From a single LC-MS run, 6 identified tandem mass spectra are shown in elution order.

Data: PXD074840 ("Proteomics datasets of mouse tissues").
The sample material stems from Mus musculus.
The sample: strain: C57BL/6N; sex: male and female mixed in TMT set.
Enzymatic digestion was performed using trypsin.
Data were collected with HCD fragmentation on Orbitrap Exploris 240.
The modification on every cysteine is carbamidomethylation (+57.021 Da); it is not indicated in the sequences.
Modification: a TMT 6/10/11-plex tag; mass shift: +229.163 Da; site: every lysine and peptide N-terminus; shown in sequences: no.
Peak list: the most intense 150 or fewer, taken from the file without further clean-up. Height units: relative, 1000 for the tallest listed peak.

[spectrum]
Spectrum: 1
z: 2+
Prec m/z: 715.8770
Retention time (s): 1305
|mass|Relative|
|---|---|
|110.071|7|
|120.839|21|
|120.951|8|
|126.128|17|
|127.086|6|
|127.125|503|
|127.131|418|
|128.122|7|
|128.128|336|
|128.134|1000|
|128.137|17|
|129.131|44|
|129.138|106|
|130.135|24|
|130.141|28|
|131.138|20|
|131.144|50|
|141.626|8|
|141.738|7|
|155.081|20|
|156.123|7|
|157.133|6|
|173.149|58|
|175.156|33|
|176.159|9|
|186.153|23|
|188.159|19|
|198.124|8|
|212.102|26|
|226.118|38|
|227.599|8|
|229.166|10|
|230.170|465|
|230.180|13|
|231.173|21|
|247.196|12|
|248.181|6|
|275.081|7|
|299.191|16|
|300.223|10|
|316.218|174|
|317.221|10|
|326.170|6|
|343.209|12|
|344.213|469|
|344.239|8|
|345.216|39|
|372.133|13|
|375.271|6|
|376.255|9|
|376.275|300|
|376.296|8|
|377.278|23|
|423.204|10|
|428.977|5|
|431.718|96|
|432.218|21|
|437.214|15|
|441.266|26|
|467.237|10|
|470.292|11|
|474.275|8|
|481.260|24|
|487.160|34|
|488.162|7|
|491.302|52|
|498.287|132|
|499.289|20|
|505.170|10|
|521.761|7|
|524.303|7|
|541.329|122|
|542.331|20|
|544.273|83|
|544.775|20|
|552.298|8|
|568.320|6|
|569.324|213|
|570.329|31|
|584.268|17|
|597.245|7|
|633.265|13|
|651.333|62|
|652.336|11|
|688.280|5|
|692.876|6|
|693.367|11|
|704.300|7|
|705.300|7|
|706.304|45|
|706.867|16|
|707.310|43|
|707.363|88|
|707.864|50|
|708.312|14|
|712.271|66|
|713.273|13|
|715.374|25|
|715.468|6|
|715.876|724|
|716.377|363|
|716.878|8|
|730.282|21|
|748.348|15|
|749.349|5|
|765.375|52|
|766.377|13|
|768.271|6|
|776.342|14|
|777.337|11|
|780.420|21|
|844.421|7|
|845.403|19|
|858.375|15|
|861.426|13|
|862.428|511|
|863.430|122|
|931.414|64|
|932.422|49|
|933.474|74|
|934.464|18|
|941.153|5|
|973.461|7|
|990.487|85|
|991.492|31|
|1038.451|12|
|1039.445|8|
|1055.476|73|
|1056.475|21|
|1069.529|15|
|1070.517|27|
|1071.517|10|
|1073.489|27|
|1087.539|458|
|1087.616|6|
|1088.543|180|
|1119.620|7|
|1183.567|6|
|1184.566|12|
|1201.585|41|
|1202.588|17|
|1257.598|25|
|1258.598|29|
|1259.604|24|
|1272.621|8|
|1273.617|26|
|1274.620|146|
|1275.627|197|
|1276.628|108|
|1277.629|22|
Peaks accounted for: y1 at 376.275, y2 at 491.302, y3 at 651.333, y4 at 765.375, y5 at 862.428, y5^2+ at 431.718, y6^2+ at 467.237, y7 at 990.487, y8 at 1087.539, y8^2+ at 544.273, b1 at 344.213, b2 at 441.266, b3 at 498.287, b4 at 569.324, b6 at 780.420, b8 at 1055.476, y2-NH3 at 474.275, y4-NH3 at 748.348, y5-H2O at 844.421, y5-NH3 at 845.403, y5-NH3^2+ at 423.204, y7-NH3 at 973.461, y8-H2O at 1069.529, y8-NH3 at 1070.517, b3-NH3 at 481.260, b4-NH3 at 552.298, b8-NH3 at 1038.451, a1 at 316.218, a3 at 470.292, a4 at 541.329, parent-H2O^2+ at 706.867, parent-NH3^2+ at 707.363, parent^2+ at 715.876, internal PG-CO at 127.086, internal PG at 155.081, internal PN at 212.102, internal PGA at 226.118, internal NC at 275.081, internal PNC at 372.133, internal PGAPN at 437.214, internal PNCD at 487.160, internal PGAPNC at 597.245, intact tag at 230.170, reporter at 126.128, reporter at 127.125, reporter at 127.131, reporter at 128.122, reporter at 128.128, reporter at 128.134, reporter at 128.137, reporter at 129.131, reporter at 129.138, reporter at 130.135, reporter at 130.141, reporter at 131.138, reporter at 131.144, intact tag isotope at 231.173, a1 isotope at 317.221, b1 isotope at 345.216, y1 isotope at 377.278, y5^2+ isotope at 432.218, internal PNCD isotope at 488.162, b3 isotope at 499.289, a4 isotope at 542.331, y8^2+ isotope at 544.775, b4 isotope at 570.329, y3 isotope at 652.336, parent-NH3^2+ isotope at 707.864, parent^2+ isotope at 716.377, parent^2+ 2nd isotope at 716.878, y4-NH3 isotope at 749.349, y4 isotope at 766.377, y5 isotope at 863.430, y7 isotope at 991.492, b8 isotope at 1056.475, y8-NH3 isotope at 1071.517, y8 isotope at 1088.543
Match: NPGAPNCDK
Confidence: 99%

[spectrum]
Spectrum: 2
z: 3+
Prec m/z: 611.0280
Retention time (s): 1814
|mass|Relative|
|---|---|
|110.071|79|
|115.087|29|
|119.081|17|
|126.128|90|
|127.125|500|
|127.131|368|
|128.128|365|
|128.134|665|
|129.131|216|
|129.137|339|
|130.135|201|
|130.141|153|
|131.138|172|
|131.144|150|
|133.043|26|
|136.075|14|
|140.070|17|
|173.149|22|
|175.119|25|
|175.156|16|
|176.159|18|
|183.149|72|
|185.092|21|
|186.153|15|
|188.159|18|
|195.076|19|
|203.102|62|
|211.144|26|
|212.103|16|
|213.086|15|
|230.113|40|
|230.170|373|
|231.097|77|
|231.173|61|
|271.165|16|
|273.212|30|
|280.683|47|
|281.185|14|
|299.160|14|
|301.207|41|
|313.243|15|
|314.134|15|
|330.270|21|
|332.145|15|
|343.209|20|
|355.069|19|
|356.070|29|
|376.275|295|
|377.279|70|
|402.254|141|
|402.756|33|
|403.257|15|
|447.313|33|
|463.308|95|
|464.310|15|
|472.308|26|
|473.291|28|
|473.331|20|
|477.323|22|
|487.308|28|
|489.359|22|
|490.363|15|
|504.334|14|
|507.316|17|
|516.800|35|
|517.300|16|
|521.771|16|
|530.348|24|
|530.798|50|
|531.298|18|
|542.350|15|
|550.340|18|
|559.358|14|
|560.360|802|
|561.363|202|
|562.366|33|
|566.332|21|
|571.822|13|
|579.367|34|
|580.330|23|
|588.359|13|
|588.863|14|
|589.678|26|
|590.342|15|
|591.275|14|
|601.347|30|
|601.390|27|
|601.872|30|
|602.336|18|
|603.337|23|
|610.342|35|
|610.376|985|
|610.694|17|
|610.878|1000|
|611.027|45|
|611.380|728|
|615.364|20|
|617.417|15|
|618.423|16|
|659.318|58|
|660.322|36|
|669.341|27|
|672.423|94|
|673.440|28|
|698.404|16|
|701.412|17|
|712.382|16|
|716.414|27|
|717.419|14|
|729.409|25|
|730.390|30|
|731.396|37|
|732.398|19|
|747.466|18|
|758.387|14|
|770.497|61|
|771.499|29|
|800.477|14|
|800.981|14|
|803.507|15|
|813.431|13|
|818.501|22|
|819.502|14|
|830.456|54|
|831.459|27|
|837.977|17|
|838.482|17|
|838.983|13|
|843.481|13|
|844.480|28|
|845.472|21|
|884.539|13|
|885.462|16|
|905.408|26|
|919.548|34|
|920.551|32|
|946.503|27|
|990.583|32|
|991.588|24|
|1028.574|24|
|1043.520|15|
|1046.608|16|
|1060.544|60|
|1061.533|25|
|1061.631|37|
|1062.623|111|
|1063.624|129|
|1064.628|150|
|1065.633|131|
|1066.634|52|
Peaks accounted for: y1 at 376.275, y2 at 447.313, y4 at 672.423, y7 at 1028.574, b3 at 803.507, b3^2+ at 402.254, b5^2+ at 530.798, b6^2+ at 580.330, b6-NH3^2+ at 571.822, parent^3+ at 611.027, immonium C(cam) at 133.043, intact tag at 230.170, reporter at 126.128, reporter at 127.125, reporter at 127.131, reporter at 128.128, reporter at 128.134, reporter at 129.131, reporter at 129.137, reporter at 130.135, reporter at 130.141, reporter at 131.138, reporter at 131.144, intact tag isotope at 231.173, y1 isotope at 377.279, b3^2+ isotope at 402.756, b3^2+ 2nd isotope at 403.257, b5^2+ isotope at 531.298
Match: TKDPCVPQAK
Confidence: 90%
Likely co-fragmented peptide: ATAEQLK (2+, m/z 609.88): b3 at 473.291, y2 at 489.359, b4 at 602.336, y3 at 617.417, b5 at 730.390, b6 at 843.481

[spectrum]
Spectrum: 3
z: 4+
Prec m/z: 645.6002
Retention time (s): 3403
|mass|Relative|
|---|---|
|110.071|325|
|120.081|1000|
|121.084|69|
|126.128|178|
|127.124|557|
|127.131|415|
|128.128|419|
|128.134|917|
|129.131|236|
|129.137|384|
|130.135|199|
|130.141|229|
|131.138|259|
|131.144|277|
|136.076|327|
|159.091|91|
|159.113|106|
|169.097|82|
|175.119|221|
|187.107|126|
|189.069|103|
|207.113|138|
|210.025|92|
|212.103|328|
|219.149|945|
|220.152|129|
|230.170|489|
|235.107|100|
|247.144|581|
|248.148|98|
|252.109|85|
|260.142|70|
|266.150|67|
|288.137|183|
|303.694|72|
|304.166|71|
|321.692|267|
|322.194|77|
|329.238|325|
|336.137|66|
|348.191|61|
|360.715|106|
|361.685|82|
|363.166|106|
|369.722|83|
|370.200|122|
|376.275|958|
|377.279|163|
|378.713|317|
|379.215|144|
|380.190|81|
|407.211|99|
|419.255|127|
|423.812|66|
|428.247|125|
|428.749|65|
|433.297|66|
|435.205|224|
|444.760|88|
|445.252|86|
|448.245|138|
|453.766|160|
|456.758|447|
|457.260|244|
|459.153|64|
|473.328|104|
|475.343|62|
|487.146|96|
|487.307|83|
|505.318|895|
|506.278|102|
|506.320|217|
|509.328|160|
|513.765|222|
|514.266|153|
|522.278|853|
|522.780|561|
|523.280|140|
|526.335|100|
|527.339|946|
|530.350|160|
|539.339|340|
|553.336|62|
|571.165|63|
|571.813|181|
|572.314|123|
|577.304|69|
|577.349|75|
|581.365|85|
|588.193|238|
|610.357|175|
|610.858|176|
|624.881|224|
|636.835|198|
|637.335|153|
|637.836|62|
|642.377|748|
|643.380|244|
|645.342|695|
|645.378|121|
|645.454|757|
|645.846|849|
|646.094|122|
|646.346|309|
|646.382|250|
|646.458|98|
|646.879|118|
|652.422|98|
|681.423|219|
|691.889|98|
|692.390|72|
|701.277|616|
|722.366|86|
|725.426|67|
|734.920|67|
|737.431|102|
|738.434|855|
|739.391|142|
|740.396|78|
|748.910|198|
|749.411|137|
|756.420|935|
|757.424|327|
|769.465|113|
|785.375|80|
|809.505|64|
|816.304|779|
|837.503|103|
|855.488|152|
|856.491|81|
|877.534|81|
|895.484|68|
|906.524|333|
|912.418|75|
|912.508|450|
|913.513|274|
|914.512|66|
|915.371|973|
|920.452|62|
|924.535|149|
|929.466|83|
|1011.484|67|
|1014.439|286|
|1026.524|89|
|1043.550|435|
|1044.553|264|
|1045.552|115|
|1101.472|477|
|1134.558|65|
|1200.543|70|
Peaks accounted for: y1 at 376.275, y2 at 539.339, y3 at 652.422, b5^2+ at 553.336, b6^2+ at 610.357, b7^2+ at 691.889, b8^2+ at 748.910, b11-NH3^2+ at 920.452, immonium F at 120.081, immonium Y at 136.076, intact tag at 230.170, reporter at 126.128, reporter at 127.124, reporter at 127.131, reporter at 128.128, reporter at 128.134, reporter at 129.131, reporter at 129.137, reporter at 130.135, reporter at 130.141, reporter at 131.138, reporter at 131.144, immonium F isotope at 121.084, y1 isotope at 377.279, b6^2+ isotope at 610.858, b7^2+ isotope at 692.390, b8^2+ isotope at 749.411
Match: FKLEENYNMNDALYK
Confidence: 90%

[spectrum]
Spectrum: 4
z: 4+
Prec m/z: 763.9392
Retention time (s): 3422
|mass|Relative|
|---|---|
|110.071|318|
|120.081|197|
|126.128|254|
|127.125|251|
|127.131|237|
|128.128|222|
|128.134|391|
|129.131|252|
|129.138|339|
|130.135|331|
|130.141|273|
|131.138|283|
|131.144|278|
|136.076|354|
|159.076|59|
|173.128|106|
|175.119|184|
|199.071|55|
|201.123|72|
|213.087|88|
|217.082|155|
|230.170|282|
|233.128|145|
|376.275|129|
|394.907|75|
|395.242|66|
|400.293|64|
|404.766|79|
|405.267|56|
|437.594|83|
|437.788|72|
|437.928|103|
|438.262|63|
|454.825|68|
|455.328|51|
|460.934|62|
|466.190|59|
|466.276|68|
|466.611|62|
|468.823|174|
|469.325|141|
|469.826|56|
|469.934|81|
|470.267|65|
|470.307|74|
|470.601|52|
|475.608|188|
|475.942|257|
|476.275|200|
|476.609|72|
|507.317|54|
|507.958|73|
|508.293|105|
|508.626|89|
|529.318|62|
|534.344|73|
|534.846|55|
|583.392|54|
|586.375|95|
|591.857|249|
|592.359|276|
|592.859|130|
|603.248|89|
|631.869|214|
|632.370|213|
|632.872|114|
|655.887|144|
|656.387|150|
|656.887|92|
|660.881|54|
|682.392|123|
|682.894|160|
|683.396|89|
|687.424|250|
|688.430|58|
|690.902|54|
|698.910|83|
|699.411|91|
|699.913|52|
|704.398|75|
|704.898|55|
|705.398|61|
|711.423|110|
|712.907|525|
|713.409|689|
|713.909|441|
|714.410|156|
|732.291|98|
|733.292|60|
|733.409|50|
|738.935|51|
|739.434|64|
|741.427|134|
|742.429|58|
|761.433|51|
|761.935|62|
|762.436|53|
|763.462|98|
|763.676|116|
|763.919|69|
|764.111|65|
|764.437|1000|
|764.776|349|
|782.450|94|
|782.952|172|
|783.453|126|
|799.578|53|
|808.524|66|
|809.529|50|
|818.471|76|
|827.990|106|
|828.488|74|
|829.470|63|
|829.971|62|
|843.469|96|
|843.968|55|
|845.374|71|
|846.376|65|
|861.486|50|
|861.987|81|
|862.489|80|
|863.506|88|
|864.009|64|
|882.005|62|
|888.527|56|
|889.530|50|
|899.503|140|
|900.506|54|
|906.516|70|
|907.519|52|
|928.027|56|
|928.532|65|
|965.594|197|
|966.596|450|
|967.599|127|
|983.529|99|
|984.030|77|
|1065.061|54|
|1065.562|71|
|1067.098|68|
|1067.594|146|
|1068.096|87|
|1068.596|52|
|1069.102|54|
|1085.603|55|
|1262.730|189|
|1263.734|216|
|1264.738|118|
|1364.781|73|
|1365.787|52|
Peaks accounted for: y1 at 376.275, y2 at 507.317, y4 at 741.427, y11^2+ at 827.990, y12^2+ at 863.506, y13^2+ at 928.027, b4 at 586.375, b5 at 687.424, b7 at 899.503, b9 at 1085.603, b9-H2O at 1067.594, immonium H at 110.071, intact tag at 230.170, reporter at 126.128, reporter at 127.125, reporter at 127.131, reporter at 128.128, reporter at 128.134, reporter at 129.131, reporter at 129.138, reporter at 130.135, reporter at 130.141, reporter at 131.138, reporter at 131.144, b5 isotope at 688.430, y4 isotope at 742.429, y11^2+ isotope at 828.488, y12^2+ isotope at 864.009, b7 isotope at 900.506, y13^2+ isotope at 928.532, b9-H2O isotope at 1068.596
Match: VSVATPDVSLEASEGAVKLPHMK
Confidence: 90%

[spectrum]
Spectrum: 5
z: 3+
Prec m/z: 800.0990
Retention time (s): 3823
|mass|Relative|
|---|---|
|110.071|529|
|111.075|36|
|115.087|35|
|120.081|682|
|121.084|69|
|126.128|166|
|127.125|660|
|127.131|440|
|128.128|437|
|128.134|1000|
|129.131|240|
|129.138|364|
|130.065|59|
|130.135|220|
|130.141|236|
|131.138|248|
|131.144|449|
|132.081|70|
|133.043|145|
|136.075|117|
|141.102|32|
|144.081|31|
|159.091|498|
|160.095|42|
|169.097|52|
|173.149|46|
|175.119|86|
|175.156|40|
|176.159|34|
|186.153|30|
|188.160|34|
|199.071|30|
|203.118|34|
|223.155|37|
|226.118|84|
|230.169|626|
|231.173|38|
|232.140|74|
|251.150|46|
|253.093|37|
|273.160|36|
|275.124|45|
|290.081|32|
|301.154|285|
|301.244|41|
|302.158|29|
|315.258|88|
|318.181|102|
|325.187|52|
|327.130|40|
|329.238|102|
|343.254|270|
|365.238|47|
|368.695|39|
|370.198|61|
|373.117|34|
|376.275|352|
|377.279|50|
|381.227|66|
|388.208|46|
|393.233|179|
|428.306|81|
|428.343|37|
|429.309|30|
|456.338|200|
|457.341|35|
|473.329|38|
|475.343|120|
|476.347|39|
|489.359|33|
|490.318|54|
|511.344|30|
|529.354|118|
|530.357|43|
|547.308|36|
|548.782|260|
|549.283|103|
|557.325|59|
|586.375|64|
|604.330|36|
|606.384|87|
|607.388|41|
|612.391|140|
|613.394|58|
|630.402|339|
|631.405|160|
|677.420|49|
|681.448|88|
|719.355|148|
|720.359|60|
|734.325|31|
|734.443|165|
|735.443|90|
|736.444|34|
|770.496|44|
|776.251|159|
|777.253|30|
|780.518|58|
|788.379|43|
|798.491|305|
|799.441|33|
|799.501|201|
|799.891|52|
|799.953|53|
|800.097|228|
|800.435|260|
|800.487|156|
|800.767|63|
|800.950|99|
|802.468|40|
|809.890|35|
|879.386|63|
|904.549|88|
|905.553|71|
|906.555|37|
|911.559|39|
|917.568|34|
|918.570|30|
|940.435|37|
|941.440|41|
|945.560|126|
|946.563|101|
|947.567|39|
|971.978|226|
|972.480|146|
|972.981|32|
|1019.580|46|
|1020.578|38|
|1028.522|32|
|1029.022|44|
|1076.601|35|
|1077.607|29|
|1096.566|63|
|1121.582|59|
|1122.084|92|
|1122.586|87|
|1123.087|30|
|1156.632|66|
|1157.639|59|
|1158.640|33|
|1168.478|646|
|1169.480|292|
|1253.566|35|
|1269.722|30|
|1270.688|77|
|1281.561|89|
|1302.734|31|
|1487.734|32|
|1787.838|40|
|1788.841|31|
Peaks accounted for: y1 at 376.275, y2 at 490.318, y4^2+ at 381.227, y7 at 1096.566, y7^2+ at 548.782, y10 at 1487.734, y11^2+ at 809.890, y14^2+ at 971.978, y15^2+ at 1028.522, b1 at 343.254, b2 at 456.338, b4 at 681.448, b5 at 780.518, b6 at 911.559, b9 at 1302.734, a1 at 315.258, a2 at 428.343, parent^3+ at 800.097, immonium Y at 136.075, intact tag at 230.169, reporter at 126.128, reporter at 127.125, reporter at 127.131, reporter at 128.128, reporter at 128.134, reporter at 129.131, reporter at 129.138, reporter at 130.135, reporter at 130.141, reporter at 131.138, reporter at 131.144, intact tag isotope at 231.173, y1 isotope at 377.279, b2 isotope at 457.341, y7^2+ isotope at 549.283, parent^3+ isotope at 800.435, parent^3+ 2nd isotope at 800.767, y14^2+ isotope at 972.480, y14^2+ 2nd isotope at 972.981, y15^2+ isotope at 1029.022
Match: LLPQVMYLDGYDRDNK
Confidence: 99%

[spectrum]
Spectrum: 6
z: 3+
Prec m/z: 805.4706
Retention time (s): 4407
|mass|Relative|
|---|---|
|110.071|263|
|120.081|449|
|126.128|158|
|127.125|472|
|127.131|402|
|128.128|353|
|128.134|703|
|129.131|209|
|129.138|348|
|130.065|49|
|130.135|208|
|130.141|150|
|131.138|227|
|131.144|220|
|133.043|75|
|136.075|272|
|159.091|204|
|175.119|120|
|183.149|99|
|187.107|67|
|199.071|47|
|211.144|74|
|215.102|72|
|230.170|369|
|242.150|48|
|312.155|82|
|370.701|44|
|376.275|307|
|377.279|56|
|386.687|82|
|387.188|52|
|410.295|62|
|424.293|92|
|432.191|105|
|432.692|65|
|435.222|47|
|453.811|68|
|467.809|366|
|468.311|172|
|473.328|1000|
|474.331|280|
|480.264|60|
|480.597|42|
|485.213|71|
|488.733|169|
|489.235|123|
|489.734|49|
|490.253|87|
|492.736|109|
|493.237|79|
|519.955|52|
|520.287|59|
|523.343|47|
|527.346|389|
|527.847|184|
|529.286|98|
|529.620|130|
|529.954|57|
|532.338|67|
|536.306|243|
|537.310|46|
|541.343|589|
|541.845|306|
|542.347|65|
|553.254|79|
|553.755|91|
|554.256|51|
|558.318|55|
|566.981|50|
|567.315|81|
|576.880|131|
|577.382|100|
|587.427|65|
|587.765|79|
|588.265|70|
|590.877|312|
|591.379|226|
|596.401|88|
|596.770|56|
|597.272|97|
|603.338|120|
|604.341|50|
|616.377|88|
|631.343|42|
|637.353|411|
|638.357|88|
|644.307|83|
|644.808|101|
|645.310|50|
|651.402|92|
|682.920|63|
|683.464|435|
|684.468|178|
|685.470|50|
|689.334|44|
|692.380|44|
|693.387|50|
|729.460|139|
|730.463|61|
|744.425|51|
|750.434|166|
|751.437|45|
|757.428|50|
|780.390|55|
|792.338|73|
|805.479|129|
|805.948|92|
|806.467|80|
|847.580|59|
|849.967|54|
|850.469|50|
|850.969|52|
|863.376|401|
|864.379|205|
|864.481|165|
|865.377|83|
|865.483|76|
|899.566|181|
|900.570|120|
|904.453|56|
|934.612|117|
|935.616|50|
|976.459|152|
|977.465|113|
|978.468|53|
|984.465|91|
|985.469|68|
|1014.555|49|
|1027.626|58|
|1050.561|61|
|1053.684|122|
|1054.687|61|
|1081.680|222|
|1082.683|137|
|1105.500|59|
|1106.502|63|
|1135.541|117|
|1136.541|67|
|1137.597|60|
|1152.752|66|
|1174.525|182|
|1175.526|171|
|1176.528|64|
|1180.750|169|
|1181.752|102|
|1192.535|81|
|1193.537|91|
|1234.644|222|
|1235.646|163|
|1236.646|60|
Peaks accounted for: y1 at 376.275, y2 at 536.306, y3 at 637.353, y4 at 750.434, y5 at 864.481, y6 at 1050.561, y7 at 1137.597, y8 at 1234.644, b1 at 587.427, b3 at 847.580, b3^2+ at 424.293, b4 at 934.612, b4^2+ at 467.809, b5 at 1081.680, b5^2+ at 541.343, b6 at 1180.750, b6^2+ at 590.877, b8^2+ at 682.920, b5-H2O^2+ at 532.338, a5 at 1053.684, a6 at 1152.752, internal PSWN at 485.213, immonium F at 120.081, immonium C(cam) at 133.043, immonium W at 159.091, intact tag at 230.170, reporter at 126.128, reporter at 127.125, reporter at 127.131, reporter at 128.128, reporter at 128.134, reporter at 129.131, reporter at 129.138, reporter at 130.135, reporter at 130.141, reporter at 131.138, reporter at 131.144, y1 isotope at 377.279, b4^2+ isotope at 468.311, y2 isotope at 537.310, b5^2+ isotope at 541.845, b5^2+ 2nd isotope at 542.347, b6^2+ isotope at 591.379, y3 isotope at 638.357, y4 isotope at 751.437, y5 isotope at 865.483, b4 isotope at 935.616, a5 isotope at 1054.687, b5 isotope at 1082.683, b6 isotope at 1181.752, y8 isotope at 1235.646, y8 2nd isotope at 1236.646
Match: KLFSFVPSWNLTCK
Confidence: 99%
Likely co-fragmented peptide: GTDECAIESIAVAAIPIPK (3+, m/z 805.12): y2 at 473.328, y4 at 683.464, b5 at 792.338, b6 at 863.376, b7 at 976.459, b8 at 1105.500, b9 at 1192.535